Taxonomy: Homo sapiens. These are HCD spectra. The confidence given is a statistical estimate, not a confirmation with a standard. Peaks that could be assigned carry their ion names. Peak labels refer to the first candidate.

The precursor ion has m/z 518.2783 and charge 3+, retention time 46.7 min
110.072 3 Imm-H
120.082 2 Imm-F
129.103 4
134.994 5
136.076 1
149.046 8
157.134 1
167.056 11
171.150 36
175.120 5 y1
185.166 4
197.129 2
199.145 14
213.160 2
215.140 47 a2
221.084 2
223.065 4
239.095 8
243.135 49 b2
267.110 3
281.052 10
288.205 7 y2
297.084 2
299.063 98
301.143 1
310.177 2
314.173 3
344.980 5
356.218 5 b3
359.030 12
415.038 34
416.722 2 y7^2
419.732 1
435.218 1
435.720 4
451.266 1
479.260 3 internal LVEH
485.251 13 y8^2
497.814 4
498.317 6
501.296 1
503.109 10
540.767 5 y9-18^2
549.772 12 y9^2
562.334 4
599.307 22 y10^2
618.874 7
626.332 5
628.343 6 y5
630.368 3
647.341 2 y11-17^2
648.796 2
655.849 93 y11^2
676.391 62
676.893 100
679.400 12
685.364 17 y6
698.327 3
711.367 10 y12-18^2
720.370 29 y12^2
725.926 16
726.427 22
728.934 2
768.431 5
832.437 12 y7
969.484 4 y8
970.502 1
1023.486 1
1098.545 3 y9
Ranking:
1. LELVEHFGPNELR [99%]
Formula: C70H109N19O21
Theoretical neutral mass: 1551.8045 Da
Precursor error: +5.5 ppm
Explained intensity: 39%
From protein: FAST kinase domain-containing protein 4 (TBRG4, Q969Z0)
Protein positions: 247-259
Precursor neutral mass: 1551.813 Da
Residues whose order the peaks leave open: P9-E11